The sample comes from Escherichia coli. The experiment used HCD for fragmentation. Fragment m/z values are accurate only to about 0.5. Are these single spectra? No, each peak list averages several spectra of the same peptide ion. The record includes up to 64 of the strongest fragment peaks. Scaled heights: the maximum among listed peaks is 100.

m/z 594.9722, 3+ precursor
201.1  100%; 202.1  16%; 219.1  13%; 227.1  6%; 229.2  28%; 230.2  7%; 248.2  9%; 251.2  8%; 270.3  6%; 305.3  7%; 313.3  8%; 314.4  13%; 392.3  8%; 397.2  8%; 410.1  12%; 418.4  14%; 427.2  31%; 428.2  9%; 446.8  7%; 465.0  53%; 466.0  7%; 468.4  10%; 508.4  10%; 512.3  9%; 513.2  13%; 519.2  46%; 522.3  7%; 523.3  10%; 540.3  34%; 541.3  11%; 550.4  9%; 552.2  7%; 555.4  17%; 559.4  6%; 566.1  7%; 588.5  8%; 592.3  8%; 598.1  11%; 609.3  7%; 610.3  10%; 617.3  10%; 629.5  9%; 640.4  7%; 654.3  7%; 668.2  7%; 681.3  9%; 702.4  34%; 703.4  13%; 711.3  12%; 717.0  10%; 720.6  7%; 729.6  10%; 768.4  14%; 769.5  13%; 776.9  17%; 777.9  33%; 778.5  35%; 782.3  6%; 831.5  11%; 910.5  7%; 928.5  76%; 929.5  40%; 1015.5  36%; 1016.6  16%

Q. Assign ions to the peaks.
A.
ion	m/z
a2	201.1
b2	229.2
y2	248.2
y4	418.4
y8^2+	465.0
y9^2+	508.4
y15^3+	519.2
b6-H2O	523.3
y5	555.4
y6	702.4
y6 13C	703.4
y14^2+	729.6
b8 or b15^2+	768.4
y15^2+	777.9
y7	831.5
y8-H2O	910.5
y8	928.5
y8 13C	929.5
y9	1015.5
y9 13C	1016.6

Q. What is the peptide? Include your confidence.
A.
1. DLPGGTNLSPEFHGLTK | secure

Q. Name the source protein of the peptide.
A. Probable bifunctional chitinase/lysozyme (chiA, P13656), residues 863 to 879.